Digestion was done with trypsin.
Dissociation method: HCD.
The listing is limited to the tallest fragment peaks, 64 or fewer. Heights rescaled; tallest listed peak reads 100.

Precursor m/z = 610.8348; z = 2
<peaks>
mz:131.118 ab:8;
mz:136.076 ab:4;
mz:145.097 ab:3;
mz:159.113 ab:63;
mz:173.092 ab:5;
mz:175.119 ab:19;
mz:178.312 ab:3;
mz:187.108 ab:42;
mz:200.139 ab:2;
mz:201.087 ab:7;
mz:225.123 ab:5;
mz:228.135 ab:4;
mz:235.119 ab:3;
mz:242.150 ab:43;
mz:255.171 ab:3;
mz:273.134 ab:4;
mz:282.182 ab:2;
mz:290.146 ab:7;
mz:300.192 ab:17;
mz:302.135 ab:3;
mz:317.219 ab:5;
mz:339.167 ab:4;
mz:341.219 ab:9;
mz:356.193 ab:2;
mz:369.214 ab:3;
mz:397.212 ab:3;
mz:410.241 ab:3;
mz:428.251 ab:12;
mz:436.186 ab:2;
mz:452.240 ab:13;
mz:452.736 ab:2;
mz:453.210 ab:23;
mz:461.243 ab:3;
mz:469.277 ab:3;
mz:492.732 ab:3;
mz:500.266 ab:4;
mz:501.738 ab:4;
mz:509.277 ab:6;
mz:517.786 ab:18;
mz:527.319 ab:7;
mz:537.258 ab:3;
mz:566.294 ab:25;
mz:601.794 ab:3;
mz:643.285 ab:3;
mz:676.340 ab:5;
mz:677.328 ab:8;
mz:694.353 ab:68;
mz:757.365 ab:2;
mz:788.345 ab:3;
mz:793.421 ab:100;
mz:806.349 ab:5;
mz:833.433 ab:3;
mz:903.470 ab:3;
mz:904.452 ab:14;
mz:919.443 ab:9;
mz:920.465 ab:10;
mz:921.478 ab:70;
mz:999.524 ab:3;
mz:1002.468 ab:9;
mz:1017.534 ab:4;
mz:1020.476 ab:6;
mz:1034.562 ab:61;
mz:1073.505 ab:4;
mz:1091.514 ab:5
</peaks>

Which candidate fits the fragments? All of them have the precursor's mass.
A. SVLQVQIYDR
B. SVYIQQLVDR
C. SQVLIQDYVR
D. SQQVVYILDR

Answer A: SVLQVQIYDR. Looking at matched b and y ions, we get 15 for A, 5 for B, 4 for C and 2 for D.

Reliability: near certain, 99%
Ions assigned:
  793.42 y6
  921.48 y7
  694.35 y5
  159.11 a2
  1034.56 y8
  242.15 int LQ
  187.11 b2
  566.29 y4
  453.21 y3
  175.12 y1
  517.79 y8++
  300.19 b3
  904.45 y7-NH3
  452.24 y7-H2O++
  428.25 b4
  341.22 int VLQ
  677.33 y5-NH3
  290.15 y2
  527.32 b5
  509.28 y8-NH3++
  676.34 y5-H2O
  339.17 y5-NH3++
  228.14 int QV
  1017.53 y8-NH3
  136.08 Y immonium
  461.24 y7++
  903.47 y7-H2O
  410.24 b4-H2O
  469.28 int LQVQ
  397.21 y6++
  282.18 b3-H2O
  356.19 int QVQ
  200.14 int QV-CO
  436.19 y3-NH3